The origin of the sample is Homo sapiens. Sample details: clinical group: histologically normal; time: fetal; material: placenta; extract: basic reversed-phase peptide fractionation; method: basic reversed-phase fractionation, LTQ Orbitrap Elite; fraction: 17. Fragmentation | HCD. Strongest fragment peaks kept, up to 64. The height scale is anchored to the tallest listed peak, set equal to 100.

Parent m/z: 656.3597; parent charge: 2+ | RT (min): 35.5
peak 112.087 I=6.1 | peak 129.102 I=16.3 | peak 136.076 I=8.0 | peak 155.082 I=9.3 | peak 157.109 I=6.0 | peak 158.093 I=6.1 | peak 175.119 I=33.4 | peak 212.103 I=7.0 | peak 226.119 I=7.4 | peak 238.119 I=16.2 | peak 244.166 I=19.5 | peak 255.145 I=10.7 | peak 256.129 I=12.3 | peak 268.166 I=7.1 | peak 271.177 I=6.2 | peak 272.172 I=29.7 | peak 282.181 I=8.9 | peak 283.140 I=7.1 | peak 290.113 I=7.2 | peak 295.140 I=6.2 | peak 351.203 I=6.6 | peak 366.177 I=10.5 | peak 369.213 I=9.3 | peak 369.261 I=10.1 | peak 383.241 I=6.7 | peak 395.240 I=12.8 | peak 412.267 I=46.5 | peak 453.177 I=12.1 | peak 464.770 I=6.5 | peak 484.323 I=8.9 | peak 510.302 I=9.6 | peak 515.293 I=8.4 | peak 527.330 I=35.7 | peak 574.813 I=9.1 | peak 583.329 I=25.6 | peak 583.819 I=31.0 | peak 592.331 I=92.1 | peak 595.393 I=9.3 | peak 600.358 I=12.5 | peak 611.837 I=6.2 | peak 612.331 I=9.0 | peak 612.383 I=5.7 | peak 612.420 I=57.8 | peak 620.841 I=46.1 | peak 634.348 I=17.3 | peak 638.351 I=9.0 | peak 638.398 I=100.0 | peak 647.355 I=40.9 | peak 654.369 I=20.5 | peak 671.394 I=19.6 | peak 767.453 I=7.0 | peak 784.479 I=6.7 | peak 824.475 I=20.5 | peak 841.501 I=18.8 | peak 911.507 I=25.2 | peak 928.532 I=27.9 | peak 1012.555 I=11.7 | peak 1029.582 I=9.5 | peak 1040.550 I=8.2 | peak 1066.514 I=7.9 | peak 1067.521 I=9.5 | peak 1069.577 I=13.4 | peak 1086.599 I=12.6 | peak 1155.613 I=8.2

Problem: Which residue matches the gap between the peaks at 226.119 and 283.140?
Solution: With a residue mass of 57.021, glycine (G) matches the gap of 57.021.

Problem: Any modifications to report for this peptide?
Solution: No modifications to list.

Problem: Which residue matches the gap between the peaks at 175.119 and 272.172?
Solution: A gap of 97.053 fits proline (P), residue mass 97.053.

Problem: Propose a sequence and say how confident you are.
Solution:
#1 AGPGTSGLAATRPR (prob. 99%)

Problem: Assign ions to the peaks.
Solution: 175.119 y1+, 272.172 y2+, 600.358 y5+, 671.394 y6+, 784.479 y7+, 841.501 y8+, 928.532 y9+, 464.770 y9++, 1029.582 y10+, 515.293 y10++, 1086.599 y11+, 592.331 y12++, 620.841 y13++, 226.119 b3+, 283.140 b4+, 1040.550 b12+, 157.109 y1-H2O+, 158.093 y1-NH3+, 255.145 y2-NH3+, 583.329 y5-NH3+, 654.369 y6-NH3+, 767.453 y7-NH3+, 824.475 y8-NH3+, 911.507 y9-NH3+, 1012.555 y10-NH3+, 1069.577 y11-NH3+, 583.819 y12-NH3++, 611.837 y13-H2O++, 612.331 y13-NH3++, 366.177 b5-H2O+, 647.355 p-H2O++, 155.082 int(GP), 212.103 int(GPG), 238.119 int(PGT-H2O), 256.129 int(PGT), 112.087 R-NH3 immonium

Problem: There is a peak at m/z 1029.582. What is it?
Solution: m/z: 1029.582 | Ion: y10+ | Description: the last 10 residues (TSGLAATRPR), charge 1+